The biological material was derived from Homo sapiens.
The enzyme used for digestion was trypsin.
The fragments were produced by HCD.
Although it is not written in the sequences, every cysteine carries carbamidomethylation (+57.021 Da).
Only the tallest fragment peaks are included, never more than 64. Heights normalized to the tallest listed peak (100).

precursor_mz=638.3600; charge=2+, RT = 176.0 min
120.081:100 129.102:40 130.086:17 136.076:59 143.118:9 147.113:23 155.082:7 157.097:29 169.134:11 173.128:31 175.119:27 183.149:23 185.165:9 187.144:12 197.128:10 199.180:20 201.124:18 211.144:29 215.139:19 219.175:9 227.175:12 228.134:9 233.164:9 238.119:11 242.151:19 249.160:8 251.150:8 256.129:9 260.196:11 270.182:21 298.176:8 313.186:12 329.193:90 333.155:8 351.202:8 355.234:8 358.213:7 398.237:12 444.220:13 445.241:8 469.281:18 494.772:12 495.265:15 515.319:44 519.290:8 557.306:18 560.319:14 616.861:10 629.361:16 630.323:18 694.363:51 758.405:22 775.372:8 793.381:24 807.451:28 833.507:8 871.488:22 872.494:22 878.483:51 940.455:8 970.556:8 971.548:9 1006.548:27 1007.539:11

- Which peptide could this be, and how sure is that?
  (+43.01)-LLQALHIDGPR [0.99]

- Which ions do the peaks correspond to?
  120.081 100 ?
129.102 40 a1
130.086 17 ?
136.076 59 ?
143.118 9 ?
147.113 23 ?
155.082 7 ?
157.097 29 b1
169.134 11 ?
173.128 31 ?
175.119 27 y1
183.149 23 ?
185.165 9 ?
187.144 12 ?
197.128 10 ?
199.180 20 ?
201.124 18 ?
211.144 29 ?
215.139 19 ?
219.175 9 ?
227.175 12 ?
228.134 9 ?
233.164 9 ?
238.119 11 ?
242.151 19 ?
249.160 8 ?
251.150 8 ?
256.129 9 ?
260.196 11 ?
270.182 21 b2
298.176 8 ?
313.186 12 internal LQA
329.193 90 y3
333.155 8 ?
351.202 8 b6-H2O^2
355.234 8 ?
358.213 7 ?
398.237 12 b3
444.220 13 y4
445.241 8 ?
469.281 18 b4
494.772 12 y9-H2O^2
495.265 15 y9-NH3^2
515.319 44 ?
519.290 8 ?
557.306 18 y5
560.319 14 y10^2
616.861 10 ?
629.361 16 parent-H2O^2
630.323 18 ?
694.363 51 y6
758.405 22 ?
775.372 8 ?
793.381 24 ?
807.451 28 y7
833.507 8 ?
871.488 22 ?
872.494 22 ?
878.483 51 y8
940.455 8 ?
970.556 8 ?
971.548 9 ?
1006.548 27 y9
1007.539 11 ?
Probable co-eluting peptide: SPLFGQYFVLENPGTIK (3+, m/z 637.34): 147.113 y1 | 260.196 y2 | 298.176 b3 | 515.319 y5 | 630.323 b6 | 758.405 y7 | 871.488 y8 | 940.455 b8 | 970.556 y9